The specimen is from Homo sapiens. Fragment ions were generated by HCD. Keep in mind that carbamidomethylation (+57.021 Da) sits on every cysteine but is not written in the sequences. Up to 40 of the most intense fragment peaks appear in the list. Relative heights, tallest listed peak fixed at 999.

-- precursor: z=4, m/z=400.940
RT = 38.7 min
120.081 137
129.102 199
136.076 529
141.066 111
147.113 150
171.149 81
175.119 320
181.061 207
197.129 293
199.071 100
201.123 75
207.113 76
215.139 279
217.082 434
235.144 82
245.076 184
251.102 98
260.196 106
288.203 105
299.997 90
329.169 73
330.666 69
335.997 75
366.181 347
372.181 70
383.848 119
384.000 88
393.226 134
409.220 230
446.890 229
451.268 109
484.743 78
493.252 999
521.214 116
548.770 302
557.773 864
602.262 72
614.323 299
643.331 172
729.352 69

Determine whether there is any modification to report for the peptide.
No.

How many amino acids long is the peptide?
Its length is 13 residues.

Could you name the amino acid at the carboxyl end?
Arginine, symbol R.

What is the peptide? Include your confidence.
DEELEGERPHSFR - high, 99%

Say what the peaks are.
[(175.119, "y1"), (409.220, "y3"), (643.331, "y5"), (493.252, "y8++"), (329.169, "y8+++"), (557.773, "y9++"), (372.181, "y9+++"), (245.076, "b2"), (484.743, "y8-NH3++"), (548.770, "y9-H2O++"), (217.082, "a2"), (120.081, "imm. F")]

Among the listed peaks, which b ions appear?
b2.

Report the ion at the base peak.
m/z 493.252 is due to y8++, that is, the last 8 residues (GERPHSFR), charge 2+.